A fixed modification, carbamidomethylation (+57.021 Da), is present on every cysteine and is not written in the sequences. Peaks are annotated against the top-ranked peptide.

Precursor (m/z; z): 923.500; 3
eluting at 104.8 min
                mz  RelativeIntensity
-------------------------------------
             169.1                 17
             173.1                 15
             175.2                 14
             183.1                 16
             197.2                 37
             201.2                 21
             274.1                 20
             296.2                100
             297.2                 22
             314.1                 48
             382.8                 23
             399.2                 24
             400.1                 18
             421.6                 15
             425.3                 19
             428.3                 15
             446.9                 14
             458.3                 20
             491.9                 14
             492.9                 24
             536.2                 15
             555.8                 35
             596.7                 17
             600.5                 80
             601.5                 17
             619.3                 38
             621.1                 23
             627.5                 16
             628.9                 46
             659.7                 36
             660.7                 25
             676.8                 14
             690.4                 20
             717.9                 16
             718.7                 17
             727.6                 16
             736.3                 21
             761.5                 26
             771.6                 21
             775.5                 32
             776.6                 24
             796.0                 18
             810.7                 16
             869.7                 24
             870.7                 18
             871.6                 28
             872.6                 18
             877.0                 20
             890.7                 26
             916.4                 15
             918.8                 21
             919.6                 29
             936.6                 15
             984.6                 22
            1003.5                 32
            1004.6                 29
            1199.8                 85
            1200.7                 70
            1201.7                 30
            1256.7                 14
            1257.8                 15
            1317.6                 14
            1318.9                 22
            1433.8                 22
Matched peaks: 175.2 [y1]; 274.1 [y2]; 718.7 [y6]; 775.5 [y7]; 890.7 [y8]; 1003.5 [y9]; 1199.8 [y11]; 600.5 [y11++]; 197.2 [b2]; 627.5 [b6]; 1256.7 [b13]; 628.9 [b13++]; 736.3 [b15++]; 169.1 [a2]; 771.6 [a8]; 1200.7 [y11 iso1]
Call: VPISMVTAALSGEITVPVIDGSQTQVR, probability 0.90
Theoretical neutral mass: 2767.4790 Da | Cleavages seen: 11 of 26 | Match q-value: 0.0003 | Protein's organism: Methylorubrum extorquens | Order not shown by the fragments: V1-P2, I3-V6, T7-E13, I14-T15, P17-V18, S22-Q25

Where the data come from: Sample from Methylorubrum extorquens PA1. Experimental condition: strain: PA1; material: bacterial cells. Proteolytic enzyme: trypsin. Spectra were acquired by HCD fragmentation; the instrument was Orbitrap Fusion. Fragment masses are of low resolution, good to about 0.5 m/z.